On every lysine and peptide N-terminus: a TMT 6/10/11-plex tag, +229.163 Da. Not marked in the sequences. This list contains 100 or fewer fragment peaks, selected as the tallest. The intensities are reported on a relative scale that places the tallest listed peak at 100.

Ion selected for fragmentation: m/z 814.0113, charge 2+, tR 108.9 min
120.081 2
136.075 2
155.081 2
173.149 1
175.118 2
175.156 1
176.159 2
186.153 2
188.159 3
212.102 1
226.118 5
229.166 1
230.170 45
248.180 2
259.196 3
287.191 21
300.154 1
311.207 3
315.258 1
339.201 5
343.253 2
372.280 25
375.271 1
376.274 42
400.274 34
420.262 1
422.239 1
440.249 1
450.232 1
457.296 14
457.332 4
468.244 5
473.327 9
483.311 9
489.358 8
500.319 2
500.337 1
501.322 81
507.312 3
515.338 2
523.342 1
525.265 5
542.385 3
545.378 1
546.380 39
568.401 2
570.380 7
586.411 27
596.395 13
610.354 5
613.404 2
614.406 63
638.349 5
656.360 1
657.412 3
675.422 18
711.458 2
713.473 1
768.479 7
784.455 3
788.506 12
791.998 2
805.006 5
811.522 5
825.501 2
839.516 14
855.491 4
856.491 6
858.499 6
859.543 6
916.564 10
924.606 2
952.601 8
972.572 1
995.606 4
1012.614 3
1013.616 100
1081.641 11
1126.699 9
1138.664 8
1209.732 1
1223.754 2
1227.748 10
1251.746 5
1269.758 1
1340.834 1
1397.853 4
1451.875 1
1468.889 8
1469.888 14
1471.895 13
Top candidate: GITLPGALEGIK
Certainty: secure
Chemical formula: C69[13C]8H133N15[15N]2O20 | Matched intensity: 82% | Bonds covered: 11 of 11 | Observed mass: 1626.008 Da | Residues whose order the peaks leave open: none
Fragment annotation: 155.081 PG internal, 226.118 PGA internal, 230.170 tag ion, 259.196 a1, 287.191 b1, 300.154 LEG internal, 339.201 LPGA internal, 372.280 a2, 376.274 y1, 400.274 b2, 468.244 PGALE internal, 473.327 a3, 483.311 b3-H2O, 489.358 y2, 501.322 b3, 507.312 y8^2, 525.265 PGALEG internal, 546.380 y3, 586.411 a4, 596.395 b4-H2O, 614.406 b4, 657.412 y4-H2O, 675.422 y4, 711.458 b5, 768.479 b6, 788.506 y5, 805.006 prec-H2O^2, 811.522 a7, 839.516 b7, 859.543 y6, 916.564 y7, 924.606 a8, 952.601 b8, 995.606 y8-H2O, 1013.616 y8, 1081.641 b9, 1126.699 y9, 1138.664 b10, 1209.732 y10-H2O, 1223.754 a11, 1227.748 y10, 1251.746 b11, 1340.834 y11

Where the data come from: Organism of origin: Drosophila melanogaster. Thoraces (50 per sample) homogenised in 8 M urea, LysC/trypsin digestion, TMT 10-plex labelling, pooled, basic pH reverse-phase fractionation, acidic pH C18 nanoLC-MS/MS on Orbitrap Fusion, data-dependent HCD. Recorded for this sample: run type: fraction series; strain: w1118; material: thorax (skeletal muscle), male; mixed conditions: age 1 week and 8 weeks; fraction: 4. The enzyme used for digestion was trypsin. Spectra were recorded on Orbitrap Fusion using HCD fragmentation.